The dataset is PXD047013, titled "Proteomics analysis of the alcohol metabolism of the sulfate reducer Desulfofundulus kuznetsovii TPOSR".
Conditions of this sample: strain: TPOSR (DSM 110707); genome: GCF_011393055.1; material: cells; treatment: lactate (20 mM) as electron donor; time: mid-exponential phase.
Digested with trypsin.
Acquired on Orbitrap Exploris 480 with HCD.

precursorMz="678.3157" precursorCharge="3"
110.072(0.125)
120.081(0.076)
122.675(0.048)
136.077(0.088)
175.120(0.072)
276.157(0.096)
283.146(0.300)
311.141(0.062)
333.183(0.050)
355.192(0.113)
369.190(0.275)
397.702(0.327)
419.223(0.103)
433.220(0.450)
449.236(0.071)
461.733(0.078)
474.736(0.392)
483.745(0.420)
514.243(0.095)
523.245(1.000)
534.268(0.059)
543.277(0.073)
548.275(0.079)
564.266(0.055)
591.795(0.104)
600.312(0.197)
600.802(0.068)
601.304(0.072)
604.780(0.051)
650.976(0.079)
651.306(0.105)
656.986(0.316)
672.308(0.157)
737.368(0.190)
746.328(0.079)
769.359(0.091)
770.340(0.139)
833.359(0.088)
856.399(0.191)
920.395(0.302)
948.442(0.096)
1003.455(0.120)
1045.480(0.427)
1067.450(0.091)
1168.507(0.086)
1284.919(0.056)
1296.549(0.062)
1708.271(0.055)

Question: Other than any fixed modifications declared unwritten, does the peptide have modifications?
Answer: Yes. Mods: oxidation on M16.

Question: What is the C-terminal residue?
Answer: That is arginine (R).

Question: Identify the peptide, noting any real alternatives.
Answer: TGRDGIHGATFSSGEM[+15.9949]THR (firm)

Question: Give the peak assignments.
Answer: 175.120 [y1], 746.328 [y6], 833.359 [y7], 920.395 [y8], 1067.450 [y9], 1168.507 [y10], 600.312 [b6], 737.368 [b7], 369.190 [b7++], 397.702 [b8++], 433.220 [b9++], 483.745 [b10++], 600.802 [b12++], 769.359 [y7-CH4SO], 856.399 [y8-CH4SO], 474.736 [b10-H2O++], 548.275 [b11-H2O++], 591.795 [b12-H2O++], 656.986 [precursor-CH4SO+++], 672.308 [precursor-H2O+++], 110.072 [immonium H], 120.081 [immonium F], 601.304 [b12++ 13C]